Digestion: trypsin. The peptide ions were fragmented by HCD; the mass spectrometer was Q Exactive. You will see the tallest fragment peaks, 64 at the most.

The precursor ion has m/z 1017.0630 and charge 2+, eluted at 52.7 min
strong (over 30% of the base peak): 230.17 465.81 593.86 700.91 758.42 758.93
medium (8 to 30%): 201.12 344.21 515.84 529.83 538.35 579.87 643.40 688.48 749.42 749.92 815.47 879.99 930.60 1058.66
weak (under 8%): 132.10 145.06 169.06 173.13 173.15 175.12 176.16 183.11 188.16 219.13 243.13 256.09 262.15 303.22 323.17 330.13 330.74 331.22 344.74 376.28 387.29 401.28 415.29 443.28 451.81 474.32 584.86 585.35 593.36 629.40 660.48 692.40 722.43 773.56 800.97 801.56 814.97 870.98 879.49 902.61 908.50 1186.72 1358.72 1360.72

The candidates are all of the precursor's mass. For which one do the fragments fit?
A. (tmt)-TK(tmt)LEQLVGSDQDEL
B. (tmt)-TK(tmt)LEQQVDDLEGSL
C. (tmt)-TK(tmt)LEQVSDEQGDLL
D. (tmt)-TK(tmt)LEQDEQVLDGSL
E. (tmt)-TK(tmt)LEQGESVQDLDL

B, that is, (tmt)-TK(tmt)LEQQVDDLEGSL. Matching the b and y ions to the spectrum gives 6 for A, 13 for B, 6 for C, 8 for D and 6 for E.

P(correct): 0.99
Explained peaks: 132.10: y1 +L, 219.13: y2 +S, 331.22: b1 +(tmt)-T, 688.48: b2 +K(tmt), 801.56: b3 +L, 930.60: b4 +E, 1058.66: b5 +Q, 1186.72: b6 +Q, 643.40: b7 2+ +V, 700.91: b8 2+ +D, 758.42: b9 2+ +D, 814.97: b10 2+ +L, 879.49: b11 2+ +E, 201.12: y2-H2O, 692.40: b8-NH3 2+, 749.42: b9-H2O 2+, 749.92: b9-NH3 2+, 870.98: b11-NH3 2+, 303.22: a1, 660.48: a2, 773.56: a3, 902.61: a4, 330.13: int. VDD, 230.17: cleaved tag, 758.93: b9 2+ M+1, 815.47: b10 2+ M+1, 879.99: b11 2+ M+1